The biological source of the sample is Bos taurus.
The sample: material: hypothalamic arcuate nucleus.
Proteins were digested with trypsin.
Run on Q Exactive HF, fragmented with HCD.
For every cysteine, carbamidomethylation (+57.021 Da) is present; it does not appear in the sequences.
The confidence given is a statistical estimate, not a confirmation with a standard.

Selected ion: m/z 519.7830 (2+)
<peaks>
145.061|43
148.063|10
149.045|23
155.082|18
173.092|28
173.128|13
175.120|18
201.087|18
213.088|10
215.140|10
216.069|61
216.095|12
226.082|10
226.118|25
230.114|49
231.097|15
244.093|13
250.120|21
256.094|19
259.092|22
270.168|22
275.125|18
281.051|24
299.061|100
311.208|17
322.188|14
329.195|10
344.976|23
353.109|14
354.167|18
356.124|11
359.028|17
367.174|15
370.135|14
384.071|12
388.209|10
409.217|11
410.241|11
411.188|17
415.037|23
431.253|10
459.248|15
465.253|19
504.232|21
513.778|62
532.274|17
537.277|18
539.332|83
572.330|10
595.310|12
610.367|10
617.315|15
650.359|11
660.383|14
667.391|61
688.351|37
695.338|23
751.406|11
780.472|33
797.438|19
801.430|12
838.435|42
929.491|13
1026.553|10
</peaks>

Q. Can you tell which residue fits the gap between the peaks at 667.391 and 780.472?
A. Observed 113.081, residue mass 113.084, matched to leucine or isoleucine (L/I).

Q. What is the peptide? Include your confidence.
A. EELGAPLGPR
Confidence: almost certain

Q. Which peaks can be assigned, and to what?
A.
- 175.120: y1
- 226.118: internal GAP
- 231.097: a2
- 259.092: b2
- 270.168: y5(2+)
- 329.195: y3
- 354.167: b3-H2O
- 411.188: b4-H2O
- 539.332: y5
- 610.367: y6
- 650.359: y7-NH3
- 667.391: y7
- 780.472: y8

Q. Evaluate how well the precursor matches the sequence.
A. The mass error is +0.9 ppm, as the calculated m/z is 519.7826.

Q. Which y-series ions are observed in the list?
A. y1, y3, y5, y6, y7 and y8.

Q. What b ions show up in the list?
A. b2.